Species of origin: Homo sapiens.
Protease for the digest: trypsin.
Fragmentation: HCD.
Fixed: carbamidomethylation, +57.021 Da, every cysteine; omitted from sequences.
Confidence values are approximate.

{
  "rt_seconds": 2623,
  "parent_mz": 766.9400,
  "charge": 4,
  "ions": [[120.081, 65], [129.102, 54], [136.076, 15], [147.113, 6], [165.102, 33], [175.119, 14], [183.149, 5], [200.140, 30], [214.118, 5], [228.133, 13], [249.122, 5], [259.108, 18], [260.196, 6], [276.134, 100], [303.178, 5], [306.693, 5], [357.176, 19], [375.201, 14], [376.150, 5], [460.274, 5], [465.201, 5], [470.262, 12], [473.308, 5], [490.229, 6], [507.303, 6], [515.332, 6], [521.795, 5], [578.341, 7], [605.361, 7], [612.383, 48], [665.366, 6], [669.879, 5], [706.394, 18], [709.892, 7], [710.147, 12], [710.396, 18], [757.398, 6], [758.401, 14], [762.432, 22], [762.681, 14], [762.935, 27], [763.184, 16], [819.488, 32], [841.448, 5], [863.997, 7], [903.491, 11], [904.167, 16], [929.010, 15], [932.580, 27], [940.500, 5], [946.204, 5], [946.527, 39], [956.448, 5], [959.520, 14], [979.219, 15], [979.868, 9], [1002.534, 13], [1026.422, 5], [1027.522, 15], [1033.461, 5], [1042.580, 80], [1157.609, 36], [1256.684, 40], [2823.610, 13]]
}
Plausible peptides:
- KVKFQAKLEHEYIQNFKILQAGFKR selected as M+1	fairly high, 90%
Molecular formula: C144H227N39O35
Monoisotopic mass: 3062.7182 Da
Matched intensity: 43%
Organism: Homo sapiens
Measured neutral mass: 3063.731 Da (M+1 peak)
Order not fixed by the main ion series: F4-H10, Y12-N15, G22-K24
Assigned peaks:
175.119,y1+
507.303,y4+
578.341,y5+
706.394,y6+
819.488,y7+
932.580,y8+
903.491,y22+++
946.204,y23+++
709.892,y23++++
979.219,y24+++
605.361,b10++
669.879,b11++
929.010,b15++
1002.534,b16++
762.432,prec-NH3++++
276.134,AGF internal
120.081,imm. F
136.076,imm. Y
710.147,y23++++ isotope
710.396,y23++++ 2nd isotope
762.681,prec-NH3++++ isotope
762.935,prec-NH3++++ 2nd isotope
763.184,prec-NH3++++ 3rd isotope